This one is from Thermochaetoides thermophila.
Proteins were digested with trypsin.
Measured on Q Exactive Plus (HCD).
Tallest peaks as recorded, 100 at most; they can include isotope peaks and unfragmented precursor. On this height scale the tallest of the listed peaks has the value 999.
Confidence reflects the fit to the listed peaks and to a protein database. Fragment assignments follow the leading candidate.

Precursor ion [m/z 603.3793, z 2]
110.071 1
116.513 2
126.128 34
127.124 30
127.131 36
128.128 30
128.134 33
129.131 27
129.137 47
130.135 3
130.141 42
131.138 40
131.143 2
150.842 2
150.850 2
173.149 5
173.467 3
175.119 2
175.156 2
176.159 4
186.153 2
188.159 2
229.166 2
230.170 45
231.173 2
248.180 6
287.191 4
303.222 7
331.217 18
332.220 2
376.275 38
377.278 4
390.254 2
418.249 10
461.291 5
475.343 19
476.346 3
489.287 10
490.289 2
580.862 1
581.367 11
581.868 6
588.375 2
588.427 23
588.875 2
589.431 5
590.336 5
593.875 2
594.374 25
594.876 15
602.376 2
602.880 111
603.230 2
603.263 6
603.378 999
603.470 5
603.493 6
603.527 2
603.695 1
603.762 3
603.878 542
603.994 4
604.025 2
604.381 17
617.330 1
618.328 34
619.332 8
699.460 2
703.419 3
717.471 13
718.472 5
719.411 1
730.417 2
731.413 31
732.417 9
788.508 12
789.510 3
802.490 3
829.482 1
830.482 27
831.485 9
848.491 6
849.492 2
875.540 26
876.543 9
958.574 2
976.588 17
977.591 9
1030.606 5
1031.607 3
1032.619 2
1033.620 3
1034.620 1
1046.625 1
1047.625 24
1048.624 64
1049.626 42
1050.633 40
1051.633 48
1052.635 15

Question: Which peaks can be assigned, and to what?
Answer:
376.275: y1 +K[TMT6plex]
475.343: y2 +V
588.427: y3 +L
717.471: y4 +E
788.508: y5 +A
875.540: y6 +S
331.217: b1 +[TMT6plex]-T
418.249: b2 +S
489.287: b3 +A
618.328: b4 +E
731.413: b5 +L
830.482: b6 +V
699.460: y4-H2O
303.222: a1
390.254: a2
461.291: a3
590.336: a4
703.419: a5
802.490: a6
594.374: p-H2O++
603.378: p++
230.170: cleaved tag
126.128: tag reporter
127.124: tag reporter
127.131: tag reporter
128.128: tag reporter
128.134: tag reporter
129.131: tag reporter
129.137: tag reporter
130.135: tag reporter
130.141: tag reporter
131.138: tag reporter
131.143: tag reporter
231.173: cleaved tag iso1
332.220: b1 iso1
377.278: y1 iso1
476.346: y2 iso1
490.289: b3 iso1
589.431: y3 iso1
594.876: p-H2O++ iso1
619.332: b4 iso1
718.472: y4 iso1
732.417: b5 iso1
789.510: y5 iso1
831.485: b6 iso1
876.543: y6 iso1

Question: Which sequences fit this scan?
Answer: [TMT6plex]-TSAELVK[TMT6plex] (confident)

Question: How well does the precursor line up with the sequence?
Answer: Expected m/z 603.3789; deviation +0.6 ppm.

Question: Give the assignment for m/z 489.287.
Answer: m/z 489.287 is identified as b3, representing the first 3 residues (TSA), charge 1+.

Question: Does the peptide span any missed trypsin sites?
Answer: No missed cleavages.

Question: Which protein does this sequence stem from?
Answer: S-adenosylmethionine synthase (CTHT_0009260, G0S098, Chaetomium thermophilum), residues 344 to 350.